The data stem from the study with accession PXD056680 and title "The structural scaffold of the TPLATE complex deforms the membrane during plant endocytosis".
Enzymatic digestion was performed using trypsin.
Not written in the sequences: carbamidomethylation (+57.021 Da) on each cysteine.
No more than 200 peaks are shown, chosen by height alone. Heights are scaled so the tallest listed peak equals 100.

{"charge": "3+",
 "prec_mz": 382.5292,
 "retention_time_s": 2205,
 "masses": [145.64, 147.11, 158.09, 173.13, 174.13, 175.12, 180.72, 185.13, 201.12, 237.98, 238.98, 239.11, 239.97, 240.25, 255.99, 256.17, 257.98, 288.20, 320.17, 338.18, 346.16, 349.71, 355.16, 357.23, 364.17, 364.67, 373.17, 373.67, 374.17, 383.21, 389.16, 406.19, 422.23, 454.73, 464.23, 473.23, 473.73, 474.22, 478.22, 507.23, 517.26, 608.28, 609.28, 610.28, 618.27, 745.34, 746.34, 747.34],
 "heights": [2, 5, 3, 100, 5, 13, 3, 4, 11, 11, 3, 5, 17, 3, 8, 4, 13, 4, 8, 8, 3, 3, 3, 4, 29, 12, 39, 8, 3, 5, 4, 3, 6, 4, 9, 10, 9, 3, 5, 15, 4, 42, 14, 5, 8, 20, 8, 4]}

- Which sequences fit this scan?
  SLSIHTTCAR
Probability: 99%

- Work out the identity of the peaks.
  158.09 -> y1-NH3; 173.13 -> a2; 174.13 -> a2 M+1; 175.12 -> y1; 201.12 -> b2; 239.11 -> int HT; 320.17 -> b6 2+; 338.18 -> int SIH; 364.17 -> y6-H2O 2+; 364.67 -> y6-H2O 2+ M+1; 373.17 -> y6 2+; 373.67 -> y6 2+ M+1; 389.16 -> y3-NH3; 406.19 -> y3; 464.23 -> y8-H2O 2+; 473.23 -> y8 2+; 473.73 -> y8 2+ M+1; 507.23 -> y4; 608.28 -> y5; 609.28 -> y5 M+1; 610.28 -> y5 M+2; 745.34 -> y6; 746.34 -> y6 M+1; 747.34 -> y6 M+2

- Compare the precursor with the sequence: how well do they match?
  Theoretical m/z 382.5292; mass error -0.1 ppm.

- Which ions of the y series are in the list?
  y1, y3, y4, y5, y6 and y8.

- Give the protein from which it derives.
  Uncharacterized protein (C24_LOCUS7997, A0A5S9WZ03), residues 383 to 392 (not unique: other genes encoding it, 4).

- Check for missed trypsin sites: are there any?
  Zero missed sites.